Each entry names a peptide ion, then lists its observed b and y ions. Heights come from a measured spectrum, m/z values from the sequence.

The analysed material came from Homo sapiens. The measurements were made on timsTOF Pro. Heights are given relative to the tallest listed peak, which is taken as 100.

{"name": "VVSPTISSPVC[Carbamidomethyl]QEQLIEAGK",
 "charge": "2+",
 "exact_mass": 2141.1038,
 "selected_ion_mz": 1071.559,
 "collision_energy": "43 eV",
 "mz_values": [275.171, 404.214, 597.361, 684.393, 771.425, 1371.694, 1384.678],
 "intensity_values": [100.0, 30.0, 47.1, 17.1, 75.7, 31.4, 35.7],
 "label": ["y3", "y4", "b6", "b7", "b8", "y12", "b13"]}

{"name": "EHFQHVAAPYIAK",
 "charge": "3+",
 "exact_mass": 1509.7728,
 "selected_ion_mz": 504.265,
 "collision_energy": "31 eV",
 "mz_values": [218.150, 267.109, 331.234, 340.151, 389.685, 414.177, 425.204, 460.722, 485.279, 494.297, 509.249, 542.236, 590.780, 591.350, 662.387, 679.295, 733.424, 778.363, 832.493, 849.400, 920.437, 1097.610, 1180.553],
 "intensity_values": [28.3, 39.1, 44.0, 69.6, 38.6, 74.5, 67.9, 41.8, 28.8, 32.1, 34.2, 46.7, 21.2, 100.0, 34.2, 84.8, 47.3, 26.1, 48.4, 15.2, 30.4, 15.8, 17.9],
 "label": ["y2", "b2", "y3", "b5++", "b6++", "b3", "b7++", "b8++", "y9++", "y4", "b9++", "b4", "b10++", "y5", "y6", "b5", "y7", "b6", "y8", "b7", "b8", "y10", "b10"]}

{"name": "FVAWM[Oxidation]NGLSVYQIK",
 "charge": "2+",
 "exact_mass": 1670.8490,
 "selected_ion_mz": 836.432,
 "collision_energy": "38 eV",
 "mz_values": [247.144, 260.197, 318.181, 388.255, 504.261, 551.319, 650.387, 651.296, 737.419, 765.339, 822.360, 850.503, 907.525, 935.444, 1021.568, 1022.476, 1168.603, 1354.682, 1425.719],
 "intensity_values": [100.0, 61.3, 73.9, 43.7, 81.5, 83.2, 35.3, 38.6, 70.6, 26.9, 49.6, 21.0, 45.4, 44.5, 43.7, 63.0, 47.9, 8.4, 54.6],
 "label": ["b2", "y2", "b3", "y3", "b4", "y4", "y5", "b5", "y6", "b6", "b7", "y7", "y8", "b8", "y9", "b9", "y10", "y11", "y12"]}

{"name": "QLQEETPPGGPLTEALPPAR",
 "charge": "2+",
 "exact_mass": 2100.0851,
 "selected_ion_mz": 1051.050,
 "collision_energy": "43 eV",
 "mz_values": [242.150, 343.209, 370.208, 440.262, 499.251, 553.346, 624.383, 628.294, 729.341, 753.425, 826.394, 854.473, 923.447, 967.557, 1037.490, 1064.610, 1121.631, 1178.653, 1275.706, 1372.758, 1473.806, 1602.849, 1661.838],
 "intensity_values": [20.1, 25.1, 39.1, 98.9, 32.4, 34.6, 41.3, 52.5, 100.0, 31.8, 28.5, 38.5, 19.6, 6.1, 28.5, 12.9, 22.4, 6.1, 24.6, 33.0, 35.2, 14.0, 5.6],
 "label": ["b2", "y3", "b3", "y4", "b4", "y5", "y6", "b5", "b6", "y7", "b7", "y8", "b8", "y9", "b10", "y10", "y11", "y12", "y13", "y14", "y15", "y16", "b16"]}

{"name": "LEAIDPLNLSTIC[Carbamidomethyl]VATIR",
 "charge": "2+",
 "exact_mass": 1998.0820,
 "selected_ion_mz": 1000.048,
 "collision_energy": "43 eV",
 "mz_values": [243.134, 288.203, 314.171, 389.251, 427.255, 460.288, 542.282, 559.356, 639.335, 719.387, 752.419, 832.471, 866.462, 933.519, 979.546, 1020.551, 1066.578, 1133.635, 1247.678, 1280.710, 1457.814, 1572.841],
 "intensity_values": [20.9, 18.5, 100.0, 21.8, 24.1, 15.0, 43.2, 15.9, 12.9, 27.9, 12.4, 11.2, 18.2, 27.3, 7.1, 18.5, 13.2, 12.1, 3.2, 6.2, 7.1, 14.4],
 "label": ["b2", "y2", "b3", "y3", "b4", "y4", "b5", "y5", "b6", "y6", "b7", "y7", "b8", "y8", "b9", "y9", "b10", "y10", "y11", "b12", "y13", "y14"]}

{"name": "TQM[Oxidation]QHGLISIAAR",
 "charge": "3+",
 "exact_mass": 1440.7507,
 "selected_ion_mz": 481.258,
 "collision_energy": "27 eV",
 "mz_values": [230.114, 246.156, 317.193, 321.637, 350.148, 377.149, 406.690, 430.277, 469.283, 505.208, 517.309, 606.830, 630.393, 670.859, 699.288, 743.477, 800.499, 812.372, 937.558, 1012.488],
 "intensity_values": [7.8, 10.9, 25.7, 22.8, 20.2, 20.7, 13.7, 28.0, 43.3, 10.4, 100.0, 14.5, 27.7, 20.2, 6.0, 39.4, 22.5, 21.5, 6.5, 10.1],
 "label": ["b2", "y2", "y3", "b5++", "b6++", "b3", "b7++", "y4", "y9++", "b4", "y5", "y11++", "y6", "y12++", "b6", "y7", "y8", "b7", "y9", "b9"]}

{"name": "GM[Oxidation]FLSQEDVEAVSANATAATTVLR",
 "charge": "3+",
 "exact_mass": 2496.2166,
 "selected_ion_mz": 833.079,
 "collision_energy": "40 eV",
 "mz_values": [352.133, 387.271, 465.217, 488.319, 552.249, 589.367, 660.404, 680.307, 731.441, 809.350, 832.489, 903.526, 924.377, 1017.569, 1023.445, 1088.606, 1152.488, 1175.638, 1223.525, 1274.706],
 "intensity_values": [49.6, 50.4, 39.1, 31.6, 17.3, 71.4, 57.9, 33.1, 98.5, 27.1, 100.0, 50.4, 39.1, 30.8, 70.7, 50.4, 55.6, 30.8, 47.4, 18.0],
 "label": ["b3", "y3", "b4", "y4", "b5", "y5", "y6", "b6", "y7", "b7", "y8", "y9", "b8", "y10", "b9", "y11", "b10", "y12", "b11", "y13"]}

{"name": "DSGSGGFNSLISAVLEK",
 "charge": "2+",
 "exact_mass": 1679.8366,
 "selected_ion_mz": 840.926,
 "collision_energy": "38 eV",
 "mz_values": [260.088, 276.155, 347.120, 389.239, 404.141, 461.163, 488.308, 559.345, 608.231, 646.377, 722.274, 759.461, 809.306, 872.545, 922.390, 959.577, 1035.474, 1073.620, 1122.506, 1193.543, 1220.688, 1277.710, 1292.612, 1334.731, 1421.763],
 "intensity_values": [18.8, 39.6, 49.8, 75.7, 33.3, 30.6, 38.8, 25.5, 33.3, 100.0, 15.7, 82.8, 21.6, 23.9, 16.1, 13.7, 9.8, 15.3, 29.4, 8.2, 23.1, 14.5, 4.7, 14.5, 18.0],
 "label": ["b3", "y2", "b4", "y3", "b5", "b6", "y4", "y5", "b7", "y6", "b8", "y7", "b9", "y8", "b10", "y9", "b11", "y10", "b12", "b13", "y11", "y12", "b14", "y13", "y14"]}

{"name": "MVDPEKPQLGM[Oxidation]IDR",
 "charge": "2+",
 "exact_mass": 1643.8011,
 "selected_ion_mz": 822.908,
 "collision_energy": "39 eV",
 "mz_values": [231.116, 290.146, 346.143, 403.230, 443.196, 550.265, 572.238, 607.287, 700.333, 720.371, 848.429, 945.482, 1073.577, 1299.673, 1470.697],
 "intensity_values": [49.3, 21.1, 40.4, 4.5, 10.3, 9.0, 10.3, 55.2, 59.2, 27.8, 26.9, 100.0, 16.6, 12.6, 10.3],
 "label": ["b2", "y2", "b3", "y3", "b4", "y4", "b5", "y5", "b6", "y6", "y7", "y8", "y9", "y11", "b13"]}

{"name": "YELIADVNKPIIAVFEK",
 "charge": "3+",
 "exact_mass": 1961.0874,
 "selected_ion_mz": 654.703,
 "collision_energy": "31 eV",
 "mz_values": [276.155, 293.113, 406.197, 423.224, 458.779, 522.292, 579.848, 593.329, 628.848, 629.382, 686.895, 706.413, 722.414, 770.443, 778.956, 804.414, 819.497, 835.498, 900.019, 916.550, 1044.645, 1158.688, 1443.821],
 "intensity_values": [51.2, 79.5, 35.4, 53.6, 100.0, 28.3, 37.8, 8.7, 79.5, 22.0, 29.1, 49.6, 63.0, 56.7, 52.7, 46.5, 34.6, 38.6, 39.4, 32.3, 34.6, 22.8, 35.4],
 "label": ["y2", "b2", "b3", "y3", "y8++", "y4", "y10++", "y5", "b11++", "y11++", "y12++", "y6", "y13++", "b14++", "y14++", "b7", "y7", "y15++", "y16++", "y8", "y9", "y10", "y13"]}

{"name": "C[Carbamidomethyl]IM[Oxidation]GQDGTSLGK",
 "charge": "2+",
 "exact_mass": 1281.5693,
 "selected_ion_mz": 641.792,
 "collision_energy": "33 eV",
 "mz_values": [274.122, 317.218, 404.250, 421.157, 478.179, 562.320, 677.346, 805.405, 862.427, 879.333, 1009.462],
 "intensity_values": [100.0, 58.1, 38.7, 85.5, 38.7, 66.1, 74.2, 43.6, 74.2, 77.4, 17.7],
 "label": ["b2", "y3", "y4", "b3", "b4", "y6", "y7", "y8", "y9", "b8", "y10"]}

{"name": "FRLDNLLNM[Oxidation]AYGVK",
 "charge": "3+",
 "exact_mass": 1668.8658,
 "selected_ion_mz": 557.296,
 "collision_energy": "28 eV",
 "mz_values": [246.181, 380.211, 456.236, 466.266, 532.288, 537.303, 567.292, 646.331, 684.339, 684.342, 759.415, 798.381, 872.499, 911.466],
 "intensity_values": [16.3, 28.4, 24.6, 31.2, 26.5, 30.2, 28.8, 100.0, 19.1, 26.5, 58.6, 40.5, 11.2, 13.0],
 "label": ["y2", "b6++", "y8++", "y4", "b4", "y5", "b9++", "b5", "y6", "b11++", "b6", "y7", "b7", "y8"]}

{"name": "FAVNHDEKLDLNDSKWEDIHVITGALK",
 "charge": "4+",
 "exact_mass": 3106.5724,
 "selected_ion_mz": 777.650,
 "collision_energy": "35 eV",
 "mz_values": [219.113, 260.197, 388.255, 419.761, 471.227, 476.303, 489.303, 527.769, 569.283, 585.283, 598.338, 602.387, 684.310, 701.456, 755.425, 756.360, 798.941, 813.353, 838.515, 856.454, 913.476, 970.018, 1066.625, 1078.998, 1084.073, 1135.540, 1169.559, 1195.668, 1253.604, 1310.146, 1381.747],
 "intensity_values": [34.6, 28.0, 20.8, 65.4, 48.3, 100.0, 34.6, 30.8, 17.5, 81.5, 19.9, 5.2, 22.3, 41.7, 37.0, 25.1, 24.6, 19.0, 10.4, 24.2, 40.3, 18.5, 25.6, 43.1, 22.3, 28.9, 11.4, 15.6, 15.2, 20.8, 4.7],
 "label": ["b2", "y2", "y4", "y8++", "b8++", "y9++", "y5", "b9++", "b5", "b10++", "y11++", "y6", "b6", "y7", "y13++", "b13++", "y14++", "b7", "y8", "y15++", "y16++", "y17++", "y10", "b18++", "y19++", "b19++", "b10", "y11", "b21++", "b22++", "y12"]}

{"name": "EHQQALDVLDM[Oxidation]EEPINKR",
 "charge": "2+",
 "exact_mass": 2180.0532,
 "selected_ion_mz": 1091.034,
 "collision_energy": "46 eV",
 "mz_values": [417.257, 523.226, 594.263, 627.394, 822.374, 921.442, 1032.514, 1147.541, 1149.553, 1260.625, 1425.631, 1474.721],
 "intensity_values": [91.9, 100.0, 88.7, 56.4, 91.9, 40.3, 51.6, 45.2, 37.1, 62.9, 17.7, 88.7],
 "label": ["y3", "b4", "b5", "y5", "b7", "b8", "y8", "y9", "b10", "y10", "b12", "y12"]}